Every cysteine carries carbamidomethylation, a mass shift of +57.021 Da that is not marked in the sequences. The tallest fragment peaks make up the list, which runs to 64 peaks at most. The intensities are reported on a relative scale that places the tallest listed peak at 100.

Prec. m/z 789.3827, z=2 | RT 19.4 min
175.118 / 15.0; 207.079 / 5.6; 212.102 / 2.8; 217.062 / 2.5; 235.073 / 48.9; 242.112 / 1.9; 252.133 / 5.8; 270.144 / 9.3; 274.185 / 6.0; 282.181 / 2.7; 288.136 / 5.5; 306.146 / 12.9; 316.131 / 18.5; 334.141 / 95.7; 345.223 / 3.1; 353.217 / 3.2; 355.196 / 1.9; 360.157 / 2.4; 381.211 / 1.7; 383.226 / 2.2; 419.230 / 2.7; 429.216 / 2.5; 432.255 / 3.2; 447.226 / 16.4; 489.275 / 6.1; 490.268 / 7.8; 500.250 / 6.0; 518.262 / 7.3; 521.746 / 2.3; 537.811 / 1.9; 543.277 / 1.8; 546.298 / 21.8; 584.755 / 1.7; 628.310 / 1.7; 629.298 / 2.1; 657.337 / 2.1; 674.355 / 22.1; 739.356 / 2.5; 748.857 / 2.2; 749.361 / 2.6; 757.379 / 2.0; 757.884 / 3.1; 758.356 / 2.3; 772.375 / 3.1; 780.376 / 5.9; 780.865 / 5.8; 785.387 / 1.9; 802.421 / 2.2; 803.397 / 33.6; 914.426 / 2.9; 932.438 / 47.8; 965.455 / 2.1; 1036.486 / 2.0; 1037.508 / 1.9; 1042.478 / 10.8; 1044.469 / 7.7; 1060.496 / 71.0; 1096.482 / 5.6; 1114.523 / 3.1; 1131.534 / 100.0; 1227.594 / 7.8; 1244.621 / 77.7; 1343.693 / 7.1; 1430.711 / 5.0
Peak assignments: 175.118 [y1+], 274.185 [y2+], 345.223 [y3+], 432.255 [y4+], 489.275 [y5+], 546.298 [y6+], 674.355 [y7+], 803.397 [y8+], 932.438 [y9+], 1060.496 [y10+], 1131.534 [y11+], 1244.621 [y12+], 1343.693 [y13+], 1430.711 [y14+], 235.073 [b2+], 334.141 [b3+], 447.226 [b4+], 518.262 [b5+], 785.387 [y8-H2O+], 914.426 [y9-H2O+], 1042.478 [y10-H2O+], 521.746 [y10-H2O++], 1227.594 [y12-NH3+], 217.062 [b2-H2O+], 270.144 [b3-CH4SO+], 316.131 [b3-H2O+], 383.226 [b4-CH4SO+], 429.216 [b4-H2O+], 500.250 [b5-H2O+], 628.310 [b6-H2O+], 629.298 [b6-NH3+], 207.079 [a2+], 306.146 [a3+], 419.230 [a4+], 490.268 [a5+], 757.379 [p-CH4SO++], 780.376 [p-H2O++], 780.865 [p-NH3++], 757.884 [p-CH4SO++ isotope]
Putative peptide: M(+15.99)SVLAQEEQGGSAVR
Estimated confidence: 99%
Modified residues: oxidation on M1 | Molecular formula: C63H108N20O25S | Theoretical neutral mass: 1576.7515 Da | Intensity explained: 91% | Bonds covered: 14 of 14 | From protein: Negative elongation factor C/D (NELFCD, Q8IXH7) | Location: 245-259 | Taxon: Homo sapiens | Precursor neutral mass: 1576.751 Da

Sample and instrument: Sample origin: Homo sapiens. Fragmentation method: HCD.